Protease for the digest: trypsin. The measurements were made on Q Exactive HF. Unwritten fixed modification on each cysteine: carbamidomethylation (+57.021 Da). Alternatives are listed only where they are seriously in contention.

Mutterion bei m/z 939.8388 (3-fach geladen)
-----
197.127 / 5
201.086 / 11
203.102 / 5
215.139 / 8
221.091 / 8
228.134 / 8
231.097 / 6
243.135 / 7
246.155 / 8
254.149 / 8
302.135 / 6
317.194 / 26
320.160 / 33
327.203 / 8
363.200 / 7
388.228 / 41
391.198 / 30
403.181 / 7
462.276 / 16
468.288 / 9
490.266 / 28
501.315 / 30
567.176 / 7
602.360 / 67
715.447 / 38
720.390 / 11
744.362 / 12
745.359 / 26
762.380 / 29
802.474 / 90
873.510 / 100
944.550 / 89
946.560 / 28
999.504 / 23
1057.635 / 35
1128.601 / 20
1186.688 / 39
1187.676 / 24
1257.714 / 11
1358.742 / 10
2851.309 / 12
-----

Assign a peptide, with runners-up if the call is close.
YGVAVGNTPGVLTETTAELAASLTLAAAR
Estimated probability: 99%

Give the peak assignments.
int. LT-18 (197.127), int. AE (201.086), int. TT (203.102), int. LT (215.139), b2 (221.091), int. GVA (228.134), int. TE (231.097), int. EL (243.135), y2 (246.155), int. PGV (254.149), int. TAE (302.135), y3 (317.194), b3 (320.160), int. GVAV (327.203), a4 (363.200), y4 (388.228), b4 (391.198), int. ETTA (403.181), b5 (490.266), y5 (501.315), y6 (602.360), y7 (715.447), b8-18 (744.362), b8-17 (745.359), b8 (762.380), y8 (802.474), y9 (873.510), y10 (944.550), y11 (1057.635), b12 (1128.601), y12 (1186.688), y13 (1257.714), y14 (1358.742)

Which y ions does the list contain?
y2, y3, y4, y5, y6, y7, y8, y9, y10, y11, y12, y13 and y14.

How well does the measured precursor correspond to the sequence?
theoretical_mz=939.8379; error=+0.9 ppm.

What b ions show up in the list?
b2, b3, b4, b5, b8 and b12.